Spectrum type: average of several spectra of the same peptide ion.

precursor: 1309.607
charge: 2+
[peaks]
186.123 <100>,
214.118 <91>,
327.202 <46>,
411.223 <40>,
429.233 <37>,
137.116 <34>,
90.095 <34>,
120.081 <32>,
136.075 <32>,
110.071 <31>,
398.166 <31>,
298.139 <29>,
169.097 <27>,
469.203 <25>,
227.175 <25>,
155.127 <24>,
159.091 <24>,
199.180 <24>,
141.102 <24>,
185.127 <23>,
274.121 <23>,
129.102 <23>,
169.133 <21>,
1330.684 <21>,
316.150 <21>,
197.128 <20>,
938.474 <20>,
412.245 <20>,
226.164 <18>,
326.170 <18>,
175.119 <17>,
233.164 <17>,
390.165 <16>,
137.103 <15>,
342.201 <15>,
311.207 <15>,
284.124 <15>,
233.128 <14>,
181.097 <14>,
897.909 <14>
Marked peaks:
155.127: y1 +K[+8.0142]
226.164: y2 +A
412.245: y3 +W
214.118: b2 +NV
327.202: b3 +L
137.116: y1-18
186.123: a2
390.165: int. PYE
110.071: immonium H
136.075: immonium Y
159.091: immonium W
Potential peptides:
- NVLC[+57.0215]TSNPYESQLHAEAYEWAK[+8.0142] (prob. 60%)

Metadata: The sample comes from Escherichia coli. Ions fragmented via HCD.